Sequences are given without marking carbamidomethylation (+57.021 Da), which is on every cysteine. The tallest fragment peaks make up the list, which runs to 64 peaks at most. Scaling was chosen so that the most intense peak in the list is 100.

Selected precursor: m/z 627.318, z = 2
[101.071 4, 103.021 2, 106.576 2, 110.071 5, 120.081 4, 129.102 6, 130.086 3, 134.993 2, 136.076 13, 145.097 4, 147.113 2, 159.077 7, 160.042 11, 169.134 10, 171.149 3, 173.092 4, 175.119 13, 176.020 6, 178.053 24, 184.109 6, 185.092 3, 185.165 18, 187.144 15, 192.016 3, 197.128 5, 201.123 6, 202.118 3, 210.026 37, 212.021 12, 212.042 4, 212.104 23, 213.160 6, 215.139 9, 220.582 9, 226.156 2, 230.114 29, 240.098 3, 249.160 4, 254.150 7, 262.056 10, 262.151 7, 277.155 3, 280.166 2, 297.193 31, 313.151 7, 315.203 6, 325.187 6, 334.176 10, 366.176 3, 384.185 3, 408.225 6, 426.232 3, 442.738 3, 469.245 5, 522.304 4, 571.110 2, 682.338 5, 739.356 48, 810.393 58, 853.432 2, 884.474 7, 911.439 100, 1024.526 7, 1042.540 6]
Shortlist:
* AGTITAGCFLSR - confident, 99%
Monoisotopic mass: 1252.6234 Da
Cleavages seen: 8 of 11
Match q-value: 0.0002
Order not fixed by the main ion series: A1-T3, F9-L10
Interpreted peaks: a2 (101.071), F immonium (120.081), int. TA-CO (145.097), int. GT (159.077), int. TA (173.092), y1 (175.119), int. TI-CO (187.144), int. TI-H2O (197.128), int. LS (201.123), a3 (202.118), b3-H2O (212.104), int. TI (215.139), b3 (230.114), y2 (262.151), b4-H2O (325.187), b5-H2O (426.232), y4 (522.304), y5 (682.338), y6 (739.356), y7 (810.393), y8 (911.439), y9 (1024.526)

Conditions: Protein cleavage by trypsin. Run on Orbitrap Fusion. Multiply charged fragments may be listed at their singly charged m/z, since the data were charge-deconvoluted.